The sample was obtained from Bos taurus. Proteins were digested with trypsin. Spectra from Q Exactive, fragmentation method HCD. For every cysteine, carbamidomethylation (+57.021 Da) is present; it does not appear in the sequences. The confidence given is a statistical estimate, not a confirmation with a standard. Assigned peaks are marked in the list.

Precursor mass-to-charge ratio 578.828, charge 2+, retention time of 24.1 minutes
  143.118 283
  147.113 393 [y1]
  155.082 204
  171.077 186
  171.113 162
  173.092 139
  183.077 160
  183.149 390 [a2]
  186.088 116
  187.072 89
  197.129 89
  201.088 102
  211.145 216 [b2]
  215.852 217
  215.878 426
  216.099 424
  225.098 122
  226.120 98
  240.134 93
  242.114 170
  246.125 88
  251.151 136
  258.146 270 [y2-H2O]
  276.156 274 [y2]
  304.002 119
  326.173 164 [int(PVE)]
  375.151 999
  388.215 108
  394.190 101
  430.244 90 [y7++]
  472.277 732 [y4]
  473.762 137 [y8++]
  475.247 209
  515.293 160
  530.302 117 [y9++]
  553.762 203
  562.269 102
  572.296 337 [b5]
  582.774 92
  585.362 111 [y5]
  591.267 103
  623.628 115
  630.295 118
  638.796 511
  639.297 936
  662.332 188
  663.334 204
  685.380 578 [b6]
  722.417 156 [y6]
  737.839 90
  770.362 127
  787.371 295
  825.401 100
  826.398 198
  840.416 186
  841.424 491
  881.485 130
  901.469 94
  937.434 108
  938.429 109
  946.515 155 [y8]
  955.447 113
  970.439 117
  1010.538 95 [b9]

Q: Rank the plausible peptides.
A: PLSHHIPVEK (prob. 99%)

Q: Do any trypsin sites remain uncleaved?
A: Zero missed sites.

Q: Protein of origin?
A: Mesencephalic astrocyte-derived neurotrophic factor (MANF, P80513), residues 92 to 101 (shared; other genes: 1).